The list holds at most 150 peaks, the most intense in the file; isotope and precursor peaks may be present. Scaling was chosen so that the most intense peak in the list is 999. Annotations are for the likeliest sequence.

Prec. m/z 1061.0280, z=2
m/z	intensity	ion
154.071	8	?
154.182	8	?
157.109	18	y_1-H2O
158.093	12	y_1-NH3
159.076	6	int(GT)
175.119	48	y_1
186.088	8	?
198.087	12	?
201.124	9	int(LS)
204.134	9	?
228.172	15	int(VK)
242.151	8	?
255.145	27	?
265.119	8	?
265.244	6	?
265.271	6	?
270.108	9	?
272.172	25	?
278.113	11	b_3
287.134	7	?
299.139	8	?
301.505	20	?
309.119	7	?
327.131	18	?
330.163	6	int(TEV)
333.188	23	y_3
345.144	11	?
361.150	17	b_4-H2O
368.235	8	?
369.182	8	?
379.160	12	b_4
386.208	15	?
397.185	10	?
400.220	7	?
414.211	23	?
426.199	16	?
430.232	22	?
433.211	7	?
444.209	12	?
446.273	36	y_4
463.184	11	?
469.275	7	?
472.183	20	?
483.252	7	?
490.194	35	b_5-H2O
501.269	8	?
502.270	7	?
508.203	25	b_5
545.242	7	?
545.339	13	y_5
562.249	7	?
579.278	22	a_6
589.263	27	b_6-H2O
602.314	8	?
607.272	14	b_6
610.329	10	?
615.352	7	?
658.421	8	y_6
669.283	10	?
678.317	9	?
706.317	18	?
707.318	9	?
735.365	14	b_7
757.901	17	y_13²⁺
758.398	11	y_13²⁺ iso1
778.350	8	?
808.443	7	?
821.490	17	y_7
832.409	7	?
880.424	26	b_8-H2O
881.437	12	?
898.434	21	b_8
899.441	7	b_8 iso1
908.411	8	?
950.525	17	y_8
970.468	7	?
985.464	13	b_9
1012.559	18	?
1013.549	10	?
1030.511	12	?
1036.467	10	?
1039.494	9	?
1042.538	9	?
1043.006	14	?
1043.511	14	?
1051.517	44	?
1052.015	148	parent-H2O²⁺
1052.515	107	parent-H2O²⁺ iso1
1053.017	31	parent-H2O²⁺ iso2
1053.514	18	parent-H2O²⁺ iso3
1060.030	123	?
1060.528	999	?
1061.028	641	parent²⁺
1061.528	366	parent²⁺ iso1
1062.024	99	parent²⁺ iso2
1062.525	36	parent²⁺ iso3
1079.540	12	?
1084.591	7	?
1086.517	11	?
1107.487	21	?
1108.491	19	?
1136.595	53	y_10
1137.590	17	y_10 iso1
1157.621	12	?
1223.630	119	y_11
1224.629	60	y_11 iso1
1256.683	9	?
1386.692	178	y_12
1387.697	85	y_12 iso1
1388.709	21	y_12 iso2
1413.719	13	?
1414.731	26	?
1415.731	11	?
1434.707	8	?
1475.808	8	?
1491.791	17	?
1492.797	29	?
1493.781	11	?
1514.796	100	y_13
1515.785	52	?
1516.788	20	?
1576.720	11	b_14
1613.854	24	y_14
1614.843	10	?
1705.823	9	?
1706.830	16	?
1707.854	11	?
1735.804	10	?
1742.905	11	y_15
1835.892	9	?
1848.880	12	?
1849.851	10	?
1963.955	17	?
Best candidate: YGGTEVKYSGEEYLVLSAR, probability 99%
Elemental formula: C95H145N23O32
Calculated mass: 2120.0426 Da
Error: -0.5 ppm
Explained intensity: 55%
Bonds covered: 14 of 18
Taxon: Streptomyces peucetius
Measured neutral mass: 2120.041 Da

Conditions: Source organism: Streptomyces peucetius subsp. caesius. Proteins were cut into peptides with trypsin. Mass spectrometer: Q Exactive HF. Fragmentation method: HCD.